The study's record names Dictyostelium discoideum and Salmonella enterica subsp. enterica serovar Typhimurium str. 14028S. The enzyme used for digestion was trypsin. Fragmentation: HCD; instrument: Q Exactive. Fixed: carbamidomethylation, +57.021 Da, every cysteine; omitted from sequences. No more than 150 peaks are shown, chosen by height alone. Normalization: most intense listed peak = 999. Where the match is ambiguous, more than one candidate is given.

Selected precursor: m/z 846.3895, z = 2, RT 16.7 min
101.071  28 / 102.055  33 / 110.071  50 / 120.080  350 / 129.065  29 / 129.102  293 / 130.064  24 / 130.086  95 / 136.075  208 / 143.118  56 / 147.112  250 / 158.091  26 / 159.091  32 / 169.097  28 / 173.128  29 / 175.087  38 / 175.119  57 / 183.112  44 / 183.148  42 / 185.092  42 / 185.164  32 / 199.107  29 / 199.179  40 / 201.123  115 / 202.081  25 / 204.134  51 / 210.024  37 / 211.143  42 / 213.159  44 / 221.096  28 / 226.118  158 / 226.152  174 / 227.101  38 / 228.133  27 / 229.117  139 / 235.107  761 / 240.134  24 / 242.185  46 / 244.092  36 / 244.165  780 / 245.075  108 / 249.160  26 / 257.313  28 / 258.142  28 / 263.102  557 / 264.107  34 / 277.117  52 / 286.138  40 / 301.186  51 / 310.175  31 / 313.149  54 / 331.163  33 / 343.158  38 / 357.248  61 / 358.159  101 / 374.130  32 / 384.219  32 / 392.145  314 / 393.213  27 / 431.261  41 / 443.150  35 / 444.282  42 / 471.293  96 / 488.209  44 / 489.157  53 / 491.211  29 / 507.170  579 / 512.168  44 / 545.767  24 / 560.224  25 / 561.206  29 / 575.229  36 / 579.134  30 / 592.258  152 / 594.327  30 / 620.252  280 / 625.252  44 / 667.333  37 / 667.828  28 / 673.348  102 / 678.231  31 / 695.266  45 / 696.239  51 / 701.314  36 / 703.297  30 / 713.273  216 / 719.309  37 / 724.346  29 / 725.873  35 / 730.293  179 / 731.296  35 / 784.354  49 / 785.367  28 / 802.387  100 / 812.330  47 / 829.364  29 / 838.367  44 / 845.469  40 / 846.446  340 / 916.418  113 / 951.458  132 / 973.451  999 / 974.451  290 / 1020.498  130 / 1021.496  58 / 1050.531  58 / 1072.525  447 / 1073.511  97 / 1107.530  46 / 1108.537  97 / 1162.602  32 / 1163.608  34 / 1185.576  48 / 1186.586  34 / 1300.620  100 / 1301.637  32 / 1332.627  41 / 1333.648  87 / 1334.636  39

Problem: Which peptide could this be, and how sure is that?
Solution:
* DFEDLVGNESDNIPK: confident, 99%

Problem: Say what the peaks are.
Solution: [(973.451, "y9"), (244.165, "y2"), (235.107, "a2"), (507.170, "b4"), (263.102, "b2"), (1072.525, "y10"), (120.080, "imm(F)"), (392.145, "b3"), (129.102, "y1-H2O"), (974.451, "y9 isotope"), (620.252, "b5"), (147.112, "y1"), (226.152, "y2-H2O"), (592.258, "a5"), (229.117, "internal DL"), (201.123, "internal DL-CO"), (245.075, "internal ED"), (673.348, "y6"), (358.159, "internal EDL"), (802.387, "y7"), (1300.620, "y12"), (471.293, "y4"), (130.086, "y1-NH3"), (357.248, "y3"), (489.157, "b4-H2O"), (277.117, "internal FE"), (213.159, "internal LV"), (211.143, "internal IP"), (183.148, "internal IP-CO"), (343.158, "internal DNI"), (244.092, "internal NE"), (701.314, "b6-H2O"), (264.107, "b2 isotope"), (102.055, "imm(E)"), (374.130, "b3-H2O"), (185.164, "internal LV-CO"), (228.133, "internal NI")]

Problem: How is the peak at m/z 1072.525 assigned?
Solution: The peak at m/z 1072.525 is y10: the last 10 residues (VGNESDNIPK), charge 1+.